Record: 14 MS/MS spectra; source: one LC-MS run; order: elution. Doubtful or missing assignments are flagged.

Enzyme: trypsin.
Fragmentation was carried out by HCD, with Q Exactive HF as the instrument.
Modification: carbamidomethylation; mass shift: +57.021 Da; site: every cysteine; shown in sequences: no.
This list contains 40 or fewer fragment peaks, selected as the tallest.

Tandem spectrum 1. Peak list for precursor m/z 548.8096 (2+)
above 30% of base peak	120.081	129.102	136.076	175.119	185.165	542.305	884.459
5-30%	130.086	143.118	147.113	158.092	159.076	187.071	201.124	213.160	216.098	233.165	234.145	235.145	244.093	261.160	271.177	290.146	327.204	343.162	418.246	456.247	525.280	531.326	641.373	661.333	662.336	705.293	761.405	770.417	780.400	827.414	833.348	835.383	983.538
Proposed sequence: IVNEVPGVNR
Chance of being right: 0.99
Fragment annotation: 175.119 y1 +R, 542.305 y5, 641.373 y6 +V, 770.417 y7 +E, 884.459 y8 +N, 213.160 b2 +IV, 327.204 b3 +N, 456.247 b4 +E, 158.092 y1-NH3, 525.280 y5-NH3, 185.165 a2, 216.098 int(NE-CO), 244.093 int(NE), 343.162 int(VNE)

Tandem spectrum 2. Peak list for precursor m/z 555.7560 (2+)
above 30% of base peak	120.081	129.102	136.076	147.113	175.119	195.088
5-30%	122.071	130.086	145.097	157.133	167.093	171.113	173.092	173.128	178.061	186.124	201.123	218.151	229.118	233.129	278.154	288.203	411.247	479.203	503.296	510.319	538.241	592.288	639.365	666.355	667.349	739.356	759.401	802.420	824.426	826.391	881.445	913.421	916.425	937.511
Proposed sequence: GHFDTFQMK
Chance of being right: 0.90
Fragment annotation: 147.113 y1 +K, 278.154 y2 +M, 916.425 y7, 195.088 b2 +GH, 129.102 y1-H2O, 130.086 y1-NH3, 167.093 a2, 120.081 imm. F

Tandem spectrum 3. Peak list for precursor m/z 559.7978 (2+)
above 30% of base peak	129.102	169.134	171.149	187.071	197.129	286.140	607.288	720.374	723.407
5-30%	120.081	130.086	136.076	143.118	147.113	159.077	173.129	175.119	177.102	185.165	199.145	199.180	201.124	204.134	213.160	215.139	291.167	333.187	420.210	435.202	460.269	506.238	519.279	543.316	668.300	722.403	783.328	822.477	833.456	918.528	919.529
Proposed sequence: DAVILTAGCAK
Chance of being right: 0.99
Fragment annotation: 147.113 y1 +K, 435.202 y4 +GCA, 506.238 y5 +A, 607.288 y6 +T, 720.374 y7 +L, 833.456 y8 +I, 187.071 b2 +DA, 286.140 b3 +V, 129.102 y1-H2O, 130.086 y1-NH3, 201.124 y2-NH3, 723.407 b8-H2O, 159.077 a2

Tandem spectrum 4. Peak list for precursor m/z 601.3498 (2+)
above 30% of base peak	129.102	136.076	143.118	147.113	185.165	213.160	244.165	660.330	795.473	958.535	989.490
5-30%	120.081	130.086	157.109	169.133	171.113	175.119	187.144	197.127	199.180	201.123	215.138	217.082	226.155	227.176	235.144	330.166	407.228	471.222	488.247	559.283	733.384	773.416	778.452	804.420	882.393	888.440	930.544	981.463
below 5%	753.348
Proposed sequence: RPVILTDYPK
Chance of being right: 0.90
Fragment annotation: 147.113 y1 +K, 244.165 y2 +P, 407.228 y3 +Y, 795.473 b7, 958.535 b8 +Y, 129.102 y1-H2O, 130.086 y1-NH3, 226.155 y2-H2O, 778.452 b7-NH3, 930.544 a8, 330.166 int(LTD), 136.076 imm. Y
Likely interfering peptide: VITDLTAPSER (2+, m/z 601.33): 175.119 y1, 213.160 b2, 488.247 y4, 559.283 y5, 660.330 y6, 773.416 y7, 888.440 y8, 989.490 y9

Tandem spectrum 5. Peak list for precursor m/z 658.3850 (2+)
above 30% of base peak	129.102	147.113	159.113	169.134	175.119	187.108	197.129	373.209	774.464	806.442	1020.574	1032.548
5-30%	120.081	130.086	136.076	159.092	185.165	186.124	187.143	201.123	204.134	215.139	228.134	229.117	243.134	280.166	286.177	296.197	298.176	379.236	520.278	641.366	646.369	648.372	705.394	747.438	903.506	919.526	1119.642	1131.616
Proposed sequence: VPVTITGKFPEK
Chance of being right: 0.99
Fragment annotation: 147.113 y1 +K, 373.209 y3 +PE, 520.278 y4 +F, 648.372 y5 +K, 705.394 y6 +G, 806.442 y7 +T, 919.526 y8 +I, 1020.574 y9 +T, 1119.642 y10 +V, 197.129 b2 +VP, 296.197 b3 +V, 129.102 y1-H2O, 130.086 y1-NH3, 379.236 b4-H2O, 169.134 a2, 186.124 int(GK), 187.143 int(TI-CO), 201.123 int(VT), 215.139 int(TI), 280.166 int(PVT-H2O), 298.176 int(PVT), 120.081 imm. F

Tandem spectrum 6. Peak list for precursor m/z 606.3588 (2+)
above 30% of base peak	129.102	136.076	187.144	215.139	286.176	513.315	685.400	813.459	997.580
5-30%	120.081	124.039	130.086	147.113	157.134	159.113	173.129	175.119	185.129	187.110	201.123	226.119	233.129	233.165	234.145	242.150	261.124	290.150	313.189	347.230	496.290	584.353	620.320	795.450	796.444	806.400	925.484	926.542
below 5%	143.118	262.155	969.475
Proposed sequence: TIAIQTAPQIR
Chance of being right: 0.99
Fragment annotation: 175.119 y1 +R, 513.315 y4 +PQI, 584.353 y5 +A, 685.400 y6 +T, 813.459 y7 +Q, 926.542 y8 +I, 997.580 y9 +A, 215.139 b2 +TI, 286.176 b3 +A, 496.290 y4-NH3, 795.450 y7-H2O, 187.144 a2, 157.134 int(IA-CO), 185.129 int(IA), 226.119 int(PQ), 242.150 int(IQ), 313.189 int(AIQ)

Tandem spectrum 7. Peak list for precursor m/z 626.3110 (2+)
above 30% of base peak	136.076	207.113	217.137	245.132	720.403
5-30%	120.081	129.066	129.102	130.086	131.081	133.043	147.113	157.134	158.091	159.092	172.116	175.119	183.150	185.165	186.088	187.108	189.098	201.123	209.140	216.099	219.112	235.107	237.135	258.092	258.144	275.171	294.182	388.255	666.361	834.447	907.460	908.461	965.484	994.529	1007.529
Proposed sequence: GAGTMNPSTFLR
Chance of being right: 0.99
Fragment annotation: 175.119 y1 +R, 720.403 y6, 834.447 y7 +N, 965.484 y8 +M, 129.066 b2 +GA, 186.088 b3 +G, 158.091 a3, 120.081 imm. F

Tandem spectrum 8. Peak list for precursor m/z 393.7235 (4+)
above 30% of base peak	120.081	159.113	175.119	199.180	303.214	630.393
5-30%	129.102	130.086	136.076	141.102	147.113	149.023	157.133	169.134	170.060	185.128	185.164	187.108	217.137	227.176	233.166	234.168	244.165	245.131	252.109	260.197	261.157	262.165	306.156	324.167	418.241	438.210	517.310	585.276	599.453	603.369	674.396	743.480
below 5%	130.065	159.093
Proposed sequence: SVHNFMLLLVDKR
Chance of being right: 0.99
Fragment annotation: 175.119 y1 +R, 303.214 y2 +K, 418.241 y3 +D, 517.310 y4 +V, 630.393 y5 +L, 743.480 y6 +L, 187.108 b2 +SV, 324.167 b3 +H, 438.210 b4 +N, 585.276 b5 +F, 306.156 b3-H2O, 159.113 a2, 199.180 int(LL-CO), 217.137 int(ML-CO), 227.176 int(LL), 245.131 int(ML), 252.109 int(HN), 120.081 imm. F

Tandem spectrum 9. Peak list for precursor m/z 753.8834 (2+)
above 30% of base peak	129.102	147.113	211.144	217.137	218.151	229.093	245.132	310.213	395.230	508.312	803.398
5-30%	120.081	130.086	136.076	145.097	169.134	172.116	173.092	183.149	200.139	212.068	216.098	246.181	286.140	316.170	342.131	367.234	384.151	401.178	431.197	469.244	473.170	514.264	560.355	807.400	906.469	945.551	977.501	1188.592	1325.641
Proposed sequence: MLADVAVNDAAAFAK
Chance of being right: 0.99
Fragment annotation: 147.113 y1 +K, 218.151 y2 +A, 807.400 y8, 906.469 y9 +V, 977.501 y10 +A, 245.132 b2 +ML, 316.170 b3 +A, 431.197 b4 +D, 129.102 y1-H2O, 130.086 y1-NH3, 200.139 y2-H2O, 217.137 a2, 286.140 int(ADV), 120.081 imm. F

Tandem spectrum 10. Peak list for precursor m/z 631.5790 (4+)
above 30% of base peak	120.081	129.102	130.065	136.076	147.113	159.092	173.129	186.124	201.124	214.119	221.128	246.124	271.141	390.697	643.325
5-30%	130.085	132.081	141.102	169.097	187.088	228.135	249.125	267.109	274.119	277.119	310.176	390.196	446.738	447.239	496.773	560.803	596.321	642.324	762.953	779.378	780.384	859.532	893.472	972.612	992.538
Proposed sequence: LSWTFEEVDAKLHSIMVNIYK
Chance of being right: 0.60
Fragment annotation: 147.113 y1 +K, 310.176 y2 +Y, 201.124 b2 +LS, 129.102 y1-H2O, 130.085 y1-NH3, 173.129 a2, 120.081 imm. F, 136.076 imm. Y, 159.092 imm. W

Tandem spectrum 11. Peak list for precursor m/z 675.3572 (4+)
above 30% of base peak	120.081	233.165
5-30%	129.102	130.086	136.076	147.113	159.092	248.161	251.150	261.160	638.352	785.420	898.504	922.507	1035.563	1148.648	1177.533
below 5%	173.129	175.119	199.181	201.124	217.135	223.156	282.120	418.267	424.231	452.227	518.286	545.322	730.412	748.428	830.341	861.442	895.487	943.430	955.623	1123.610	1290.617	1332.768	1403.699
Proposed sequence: FILSGGHGSSM[Oxidation]LYALLHLFGYGLTK
Chance of being right: 0.90
Fragment annotation: 147.113 y1 +K, 248.161 y2 +T, 418.267 y4 +GL, 638.352 y6 +GY, 785.420 y7 +F, 898.504 y8 +L, 1035.563 y9 +H, 518.286 y9++, 1148.648 y10 +L, 1332.768 y12 +AL, 261.160 b2 +FI, 129.102 y1-H2O, 130.086 y1-NH3, 201.124 y4-NH3++, 233.165 a2, 223.156 int(LH-CO), 251.150 int(LH), 282.120 int(HGS), 120.081 imm. F, 136.076 imm. Y

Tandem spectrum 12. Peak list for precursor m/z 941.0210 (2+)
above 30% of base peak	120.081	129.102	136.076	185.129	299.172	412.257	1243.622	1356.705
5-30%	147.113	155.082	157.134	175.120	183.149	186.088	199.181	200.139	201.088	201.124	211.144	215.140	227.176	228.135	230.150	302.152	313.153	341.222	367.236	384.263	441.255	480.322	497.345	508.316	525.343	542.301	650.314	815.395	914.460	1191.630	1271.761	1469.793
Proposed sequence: LANLLLSEIVGSETKFF
Chance of being right: 0.99
Fragment annotation: 313.153 y2 +FF, 441.255 y3 +K, 542.301 y4 +T, 815.395 y7 +GSE, 914.460 y8 +V, 1243.622 y11 +SEI, 1356.705 y12 +L, 1469.793 y13 +L, 185.129 b2 +LA, 299.172 b3 +N, 412.257 b4 +L, 525.343 b5 +L, 508.316 b5-NH3, 157.134 a2, 384.263 a4, 497.345 a5, 186.088 int(AN), 199.181 int(LL-CO), 200.139 int(NL-CO), 201.124 int(LS), 227.176 int(LL), 228.135 int(NL), 230.150 int(TK), 341.222 int(NLL), 120.081 imm. F

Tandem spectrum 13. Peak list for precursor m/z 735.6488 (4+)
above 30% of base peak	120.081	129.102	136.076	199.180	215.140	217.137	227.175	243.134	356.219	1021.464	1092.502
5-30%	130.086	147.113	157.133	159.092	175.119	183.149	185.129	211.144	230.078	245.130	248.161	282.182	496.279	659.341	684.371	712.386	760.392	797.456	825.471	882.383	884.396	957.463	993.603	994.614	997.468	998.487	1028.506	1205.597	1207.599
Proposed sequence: IEIIENLLNKVDNLIIAGGM[Oxidation]TYTFTK
Chance of being right: 0.90
Fragment annotation: 147.113 y1 +K, 248.161 y2 +T, 496.279 y4 +TF, 659.341 y5 +Y, 760.392 y6 +T, 1021.464 y9 +GGM[Oxidation], 1092.502 y10 +A, 1205.597 y11 +I, 243.134 b2 +IE, 356.219 b3 +I, 712.386 b6 +IEN, 825.471 b7 +L, 129.102 y1-H2O, 130.086 y1-NH3, 957.463 y9-CH4SO, 1028.506 y10-CH4SO, 215.140 a2, 157.133 int(IA-CO), 185.129 int(IA), 199.180 int(II-CO), 227.175 int(II), 230.078 int(DN), 120.081 imm. F, 136.076 imm. Y

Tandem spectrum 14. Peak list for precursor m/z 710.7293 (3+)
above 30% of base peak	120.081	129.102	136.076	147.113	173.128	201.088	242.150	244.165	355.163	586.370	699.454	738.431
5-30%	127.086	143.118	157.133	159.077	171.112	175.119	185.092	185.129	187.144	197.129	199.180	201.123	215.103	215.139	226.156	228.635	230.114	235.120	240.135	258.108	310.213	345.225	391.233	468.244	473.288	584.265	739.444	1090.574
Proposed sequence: LTLINAFQMADNVLLQGIR
Chance of being right: 0.90
Fragment annotation: 175.119 y1 +R, 345.225 y3 +GI, 473.288 y4 +Q, 586.370 y5 +L, 699.454 y6 +L, 215.139 b2 +LT, 228.635 y4-NH3++, 197.129 b2-H2O, 310.213 b3-H2O, 187.144 a2, 120.081 imm. F